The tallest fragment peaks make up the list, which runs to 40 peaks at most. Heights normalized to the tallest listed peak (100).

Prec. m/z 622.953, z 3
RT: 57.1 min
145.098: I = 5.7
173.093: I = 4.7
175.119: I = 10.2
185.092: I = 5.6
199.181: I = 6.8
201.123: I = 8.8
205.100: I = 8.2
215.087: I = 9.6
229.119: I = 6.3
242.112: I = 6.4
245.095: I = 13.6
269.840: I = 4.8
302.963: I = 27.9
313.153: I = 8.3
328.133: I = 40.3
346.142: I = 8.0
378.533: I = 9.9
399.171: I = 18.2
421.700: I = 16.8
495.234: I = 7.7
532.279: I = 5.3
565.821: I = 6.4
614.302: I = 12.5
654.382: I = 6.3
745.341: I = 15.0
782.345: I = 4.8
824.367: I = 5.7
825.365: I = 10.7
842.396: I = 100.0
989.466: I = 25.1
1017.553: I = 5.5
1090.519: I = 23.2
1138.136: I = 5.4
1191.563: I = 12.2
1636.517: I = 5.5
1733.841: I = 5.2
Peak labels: y1 (175.12) | y5 (614.30) | y6 (745.34) | y7 (842.40) | y7^2+ (421.70) | y8 (989.47) | y8^2+ (495.23) | y9 (1090.52) | y10 (1191.56) | b2 (245.10) | b3 (346.14) | y7-NH3 (825.37) | b3-H2O (328.13) | b4-H2O (399.17) | int TA-CO (145.10) | int TA (173.09)
Sequence: (ac)-AMTAGTTTTFPMSNHTR [almost certain]
Elemental formula: C77H123N23O27S2
Source protein: Serine/threonine-protein kinase 38-like (STK38L, Q9Y2H1)
Location: 2-18
Protein's organism: Homo sapiens
Neutral mass: 1865.837 Da
Order not fixed by the main ion series: A1-M2, A4-T7, S13-T16

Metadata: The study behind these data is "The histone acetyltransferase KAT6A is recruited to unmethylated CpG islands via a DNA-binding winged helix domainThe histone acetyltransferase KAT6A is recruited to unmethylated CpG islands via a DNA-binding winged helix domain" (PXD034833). The material is from Homo sapiens. Experimental condition: strain: HEK293; material: cells; extract: FLAG immunoprecipitation. Proteolysis: trypsin. Note that the data were acquired on Q Exactive HF with HCD fragmentation.